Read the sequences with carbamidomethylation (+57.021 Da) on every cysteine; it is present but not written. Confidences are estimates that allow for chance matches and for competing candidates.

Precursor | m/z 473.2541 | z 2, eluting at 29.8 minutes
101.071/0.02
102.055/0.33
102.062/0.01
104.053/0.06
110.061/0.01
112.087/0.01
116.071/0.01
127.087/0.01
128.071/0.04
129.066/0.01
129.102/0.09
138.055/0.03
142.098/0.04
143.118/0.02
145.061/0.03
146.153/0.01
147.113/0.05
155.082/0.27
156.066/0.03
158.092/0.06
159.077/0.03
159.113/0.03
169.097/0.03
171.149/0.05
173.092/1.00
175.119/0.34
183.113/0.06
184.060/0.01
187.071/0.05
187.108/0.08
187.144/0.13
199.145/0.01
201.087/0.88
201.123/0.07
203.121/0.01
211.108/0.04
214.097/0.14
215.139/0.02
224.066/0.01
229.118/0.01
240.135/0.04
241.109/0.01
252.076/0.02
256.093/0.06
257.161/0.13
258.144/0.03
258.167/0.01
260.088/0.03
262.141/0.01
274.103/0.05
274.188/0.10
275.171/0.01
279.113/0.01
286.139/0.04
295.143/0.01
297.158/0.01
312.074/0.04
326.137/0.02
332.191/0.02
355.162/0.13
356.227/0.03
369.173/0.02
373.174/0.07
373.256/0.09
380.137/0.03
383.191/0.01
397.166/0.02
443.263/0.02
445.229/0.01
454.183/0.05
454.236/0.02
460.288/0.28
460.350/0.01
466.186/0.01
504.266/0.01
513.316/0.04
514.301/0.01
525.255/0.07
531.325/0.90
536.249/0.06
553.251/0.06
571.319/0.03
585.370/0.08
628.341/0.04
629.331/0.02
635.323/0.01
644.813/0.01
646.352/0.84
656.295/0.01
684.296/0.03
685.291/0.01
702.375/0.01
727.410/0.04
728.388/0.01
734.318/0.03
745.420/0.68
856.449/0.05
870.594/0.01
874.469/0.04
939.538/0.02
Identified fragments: 102.055 -> imm. E; 112.087 -> imm. R-17; 158.092 -> y(1)-17; 159.077 -> int. AS; 159.113 -> int. SV-28; 169.097 -> int. SV-18; 171.149 -> int. VV-28; 173.092 -> a(2); 175.119 -> y(1); 187.071 -> int. DA; 187.108 -> int. SV; 199.145 -> int. VV; 201.087 -> b(2); 201.123 -> int. EV-28; 211.108 -> int. EV-18; 229.118 -> int. EV; 240.135 -> int. ASV-18; 256.093 -> int. DAS-18; 257.161 -> y(2)-17; 258.144 -> int. ASV; 274.103 -> int. DAS; 274.188 -> y(2); 286.139 -> int. VDA; 356.227 -> y(3)-17; 373.174 -> int. VDAS; 373.256 -> y(3); 443.263 -> y(4)-17; 460.288 -> y(4); 513.316 -> y(5)-18; 514.301 -> y(5)-17; 531.325 -> y(5); 628.341 -> y(6)-18; 629.331 -> y(6)-17; 646.352 -> y(6); 727.410 -> y(7)-18; 728.388 -> y(7)-17; 745.420 -> y(7); 856.449 -> y(8)-18; 874.469 -> y(8)
Shortlist:
1. AEVDASVVR [99%]
Modified residues: none
Calculated monoisotopic mass: 944.4927 Da
Backbone bonds with an ion: 8 of 8
Precursor neutral mass: 944.494 Da
Order taken from the database: none

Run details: The sample was obtained from Homo sapiens. Conditions of this sample: material: primary macrophages; treatment: uninfected; time: 6 h; extract: phosphopeptide enrichment (iron affinity); method: Q Exactive positive DDA top10 HCD, 110 min gradient. The data were collected using HCD fragmentation.